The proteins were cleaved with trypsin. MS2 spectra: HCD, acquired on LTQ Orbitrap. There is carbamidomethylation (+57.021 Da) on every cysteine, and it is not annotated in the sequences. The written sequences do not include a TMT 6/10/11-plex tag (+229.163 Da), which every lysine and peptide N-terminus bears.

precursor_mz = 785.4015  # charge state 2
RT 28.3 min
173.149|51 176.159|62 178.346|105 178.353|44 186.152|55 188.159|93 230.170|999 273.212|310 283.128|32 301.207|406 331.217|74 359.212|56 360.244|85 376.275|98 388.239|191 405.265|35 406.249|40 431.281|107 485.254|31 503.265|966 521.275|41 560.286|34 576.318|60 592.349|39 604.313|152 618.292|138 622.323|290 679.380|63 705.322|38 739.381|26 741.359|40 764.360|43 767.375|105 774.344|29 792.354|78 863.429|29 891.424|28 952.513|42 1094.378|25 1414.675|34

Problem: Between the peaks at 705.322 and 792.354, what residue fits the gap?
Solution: The spacing of 87.032 matches serine (S), whose residue mass is 87.032.

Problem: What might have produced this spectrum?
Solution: EGSDSSVSSEK (very strong)

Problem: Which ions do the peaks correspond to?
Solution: 230.17 intact tag | 331.22 a1 | 359.21 b1 | 376.28 y1 | 388.24 a2 | 485.25 b3-H2O | 503.27 b3 | 592.35 y3 | 618.29 b4 | 679.38 y4 | 705.32 b5 | 764.36 a6 | 774.34 b6-H2O | 792.35 b6 | 863.43 a7 | 891.42 b7 | 952.51 y7

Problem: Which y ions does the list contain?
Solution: y1, y3, y4 and y7.